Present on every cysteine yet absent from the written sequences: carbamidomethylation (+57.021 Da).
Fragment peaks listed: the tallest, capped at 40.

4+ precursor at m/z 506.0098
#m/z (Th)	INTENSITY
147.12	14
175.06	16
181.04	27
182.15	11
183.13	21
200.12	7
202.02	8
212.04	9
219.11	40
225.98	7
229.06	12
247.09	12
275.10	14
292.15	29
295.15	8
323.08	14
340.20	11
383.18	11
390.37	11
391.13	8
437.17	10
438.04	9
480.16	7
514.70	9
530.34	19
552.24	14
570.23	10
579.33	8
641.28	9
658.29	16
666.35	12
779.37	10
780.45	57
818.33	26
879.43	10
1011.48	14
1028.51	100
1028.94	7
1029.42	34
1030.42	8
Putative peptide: YQVFVNNKPICQFAHR
Match confidence: 99%
Molecular formula: C92H137N27O23S; Precursor mass error: -0.0 ppm; Share of listed intensity explained: 40%; Bonds covered: 7 of 15; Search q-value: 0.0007; Specificity: one end was not made by the enzyme; Order not shown by the fragments: Y1-Q2, V3-K8, P9-I10, A14-H15
Ion assignments:
175.06  y1
383.18  y3
530.34  y4
658.29  y5
818.33  y6
1028.51  y8
514.70  y8^2
292.15  b2
295.15  y2-17
641.28  y5-17
1011.48  y8-17
275.10  b2-17

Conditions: Enzymatic digestion was performed using trypsin. Spectra were acquired by HCD fragmentation. Fragment tolerance: 0.5 m/z.